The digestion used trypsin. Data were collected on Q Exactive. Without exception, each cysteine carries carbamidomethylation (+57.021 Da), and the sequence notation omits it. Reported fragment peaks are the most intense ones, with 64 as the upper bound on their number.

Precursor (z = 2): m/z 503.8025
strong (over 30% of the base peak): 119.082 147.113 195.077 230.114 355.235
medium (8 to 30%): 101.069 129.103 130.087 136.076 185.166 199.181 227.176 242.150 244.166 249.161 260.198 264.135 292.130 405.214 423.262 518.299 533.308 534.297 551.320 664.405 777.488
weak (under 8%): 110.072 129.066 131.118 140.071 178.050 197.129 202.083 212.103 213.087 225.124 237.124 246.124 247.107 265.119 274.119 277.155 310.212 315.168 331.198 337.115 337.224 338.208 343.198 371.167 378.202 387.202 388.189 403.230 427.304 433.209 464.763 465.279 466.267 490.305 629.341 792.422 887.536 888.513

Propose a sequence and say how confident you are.
TQLIQYLK (prob. 99%)

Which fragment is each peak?
129.10	y1-18
130.09	y1-17
136.08	Y immonium
147.11	y1
212.10	b2-18
213.09	b2-17
230.11	b2
260.20	y2
343.20	b3
355.24	int QLI
405.21	int IQY
423.26	y3
518.30	int LIQY
533.31	y4-18
534.30	y4-17
551.32	y4
664.41	y5
777.49	y6

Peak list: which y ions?
y1, y2, y3, y4, y5 and y6.

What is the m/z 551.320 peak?
The ion at m/z 551.320 is y4, corresponding to the last 4 residues (QYLK), charge 1+.